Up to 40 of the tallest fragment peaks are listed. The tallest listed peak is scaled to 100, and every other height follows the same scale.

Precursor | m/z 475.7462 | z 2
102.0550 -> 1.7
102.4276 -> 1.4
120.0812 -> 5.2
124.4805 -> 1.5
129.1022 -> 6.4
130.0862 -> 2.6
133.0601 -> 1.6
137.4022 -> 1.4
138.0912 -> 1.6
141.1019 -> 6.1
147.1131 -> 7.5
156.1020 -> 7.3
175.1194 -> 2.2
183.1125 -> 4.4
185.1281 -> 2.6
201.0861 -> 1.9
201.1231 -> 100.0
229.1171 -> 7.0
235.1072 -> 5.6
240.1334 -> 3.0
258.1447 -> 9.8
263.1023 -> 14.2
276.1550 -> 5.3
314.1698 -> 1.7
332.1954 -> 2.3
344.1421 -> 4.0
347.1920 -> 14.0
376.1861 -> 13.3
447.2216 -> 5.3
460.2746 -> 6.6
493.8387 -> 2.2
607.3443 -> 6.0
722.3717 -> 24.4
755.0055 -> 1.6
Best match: DIDFLAEK (high, 99%)
Calculated mass: 949.4757 Da | Error: +2.3 ppm | Intensity explained: 88% | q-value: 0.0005
Ions assigned: 147.1131: y1, 276.1550: y2, 347.1920: y3, 460.2746: y4, 607.3443: y5, 722.3717: y6, 229.1171: b2, 344.1421: b3, 129.1022: y1-H2O, 130.0862: y1-NH3, 258.1447: y2-H2O, 201.1231: a2, 185.1281: internal-LA, 201.0861: internal-AE, 235.1072: internal-DF-CO, 263.1023: internal-DF, 314.1698: internal-LAE, 332.1954: internal-FLA, 376.1861: internal-IDF, 447.2216: internal-DFLA, 102.0550: immonium E, 120.0812: immonium F

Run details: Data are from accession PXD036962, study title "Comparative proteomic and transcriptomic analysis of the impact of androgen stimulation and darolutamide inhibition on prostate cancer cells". Derived from Homo sapiens. Protease: trypsin. Fragmentation: HCD; instrument: Q Exactive Plus.